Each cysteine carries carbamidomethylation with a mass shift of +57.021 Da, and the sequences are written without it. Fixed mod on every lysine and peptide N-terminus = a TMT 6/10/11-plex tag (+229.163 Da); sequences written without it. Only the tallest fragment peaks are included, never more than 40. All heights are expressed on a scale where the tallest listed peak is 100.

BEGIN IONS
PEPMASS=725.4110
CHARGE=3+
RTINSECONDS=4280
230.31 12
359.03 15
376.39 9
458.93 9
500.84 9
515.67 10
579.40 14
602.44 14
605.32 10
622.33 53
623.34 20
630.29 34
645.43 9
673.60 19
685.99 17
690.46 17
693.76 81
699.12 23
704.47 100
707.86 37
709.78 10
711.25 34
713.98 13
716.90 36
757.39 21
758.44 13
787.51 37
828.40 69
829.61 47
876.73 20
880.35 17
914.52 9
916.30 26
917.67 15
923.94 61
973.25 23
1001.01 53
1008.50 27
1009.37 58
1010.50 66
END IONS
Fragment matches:
| m/z | ion |
|---|---|
| 359.03 | y4++ |
| 458.93 | y6++ or b7++ |
| 579.40 | y8++ |
| 602.44 | b4 |
| 630.29 | y9++ or b10++ |
| 645.43 | y3 or a5 |
| 673.60 | b5 |
| 787.51 | b6 |
| 880.35 | y14++ |
| 923.94 | y15++ |
| 1001.01 | b15++ |
Sequence: VSGEANETQIAEALKR
Chance of being right: 0.99
Modifications: only the fixed ones
Chemical formula: C87[13C]8H162N24[15N]2O31
Monoisotopic mass: 2173.2108 Da
Mass error: +0.2 ppm
Bonds covered: 8 of 15
Organism: Homo sapiens
Measured neutral mass: 2173.211 Da
Residues whose order the peaks leave open: G3-E4, E7-T8, Q9-E12, A13-K15

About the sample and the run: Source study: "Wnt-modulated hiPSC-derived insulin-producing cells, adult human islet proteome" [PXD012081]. The sample comes from Homo sapiens. Conditions of this sample: run type: fraction series; material: hiPSC-derived pancreatic endocrine cells and adult pancreatic islets (mixed in TMT pool); extract: basic pH reversed-phase peptide fraction. Cleaved with trypsin. For these measurements the instrument was Orbitrap Fusion and fragmentation was done by CID. Expect fragment mass errors of up to 0.5 m/z.